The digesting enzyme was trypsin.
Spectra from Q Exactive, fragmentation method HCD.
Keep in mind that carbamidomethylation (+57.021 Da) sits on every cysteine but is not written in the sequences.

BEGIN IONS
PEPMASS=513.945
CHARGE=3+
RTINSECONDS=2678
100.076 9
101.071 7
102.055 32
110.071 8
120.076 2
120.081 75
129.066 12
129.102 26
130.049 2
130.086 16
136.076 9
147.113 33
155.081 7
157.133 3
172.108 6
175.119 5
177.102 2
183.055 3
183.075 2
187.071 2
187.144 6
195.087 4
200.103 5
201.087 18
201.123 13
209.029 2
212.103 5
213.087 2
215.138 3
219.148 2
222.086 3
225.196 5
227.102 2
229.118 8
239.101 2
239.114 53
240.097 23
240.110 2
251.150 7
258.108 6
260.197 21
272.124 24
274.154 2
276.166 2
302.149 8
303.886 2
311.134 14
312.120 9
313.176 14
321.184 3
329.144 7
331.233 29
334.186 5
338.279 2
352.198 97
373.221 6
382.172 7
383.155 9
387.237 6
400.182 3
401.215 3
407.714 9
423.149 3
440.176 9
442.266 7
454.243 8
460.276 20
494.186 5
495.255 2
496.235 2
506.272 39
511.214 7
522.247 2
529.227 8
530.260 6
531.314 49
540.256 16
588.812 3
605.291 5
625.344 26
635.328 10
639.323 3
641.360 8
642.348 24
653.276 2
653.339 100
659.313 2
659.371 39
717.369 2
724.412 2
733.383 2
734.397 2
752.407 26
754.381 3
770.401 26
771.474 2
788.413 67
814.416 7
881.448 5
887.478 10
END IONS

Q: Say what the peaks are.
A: 653.339 b6, 352.198 b3, 120.081 Imm-F, 788.413 y7, 239.114 b2, 531.314 y5, 506.272 b5, 659.371 y6, 147.113 y1, 102.055 Imm-E, 331.233 y3, 770.401 y7-H2O, 752.407 b7, 625.344 a6, 129.102 y1-H2O, 642.348 y6-NH3, 272.124 int AEA, 240.097 int EQ-H2O, 260.197 y2, 460.276 y4, 201.087 int AE, 130.086 y1-NH3, 311.134 int EQA-H2O, 201.123 int VE-CO, 887.478 y8, 635.328 b6-H2O, 641.360 y6-H2O, 302.149 int PGF, 229.118 int VE, 110.071 Imm-H, 329.144 int EQA, 155.081 int PG, 251.150 int HL, 442.266 y4-H2O, 101.071 Imm-Q, 172.108 int QA-CO, 530.260 int PGFVE, 258.108 int EQ, 605.291 b11++, 200.103 int QA, 881.448 b8, 334.186 b3-H2O, 400.182 int QAEA, 321.184 y6-H2O++, 401.215 int PGFV, 183.075 int AE-H2O, 724.412 a7, 734.397 b7-H2O

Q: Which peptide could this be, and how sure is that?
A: THLPGFVEQAEALK, probability 99%

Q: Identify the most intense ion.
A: It is b6 at m/z 653.339: the first 6 residues (THLPGF), charge 1+.

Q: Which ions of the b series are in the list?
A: b2, b3, b5, b6, b7, b8 and b11.

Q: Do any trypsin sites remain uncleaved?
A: Zero.

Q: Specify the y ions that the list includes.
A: y1, y2, y3, y4, y5, y6, y7 and y8.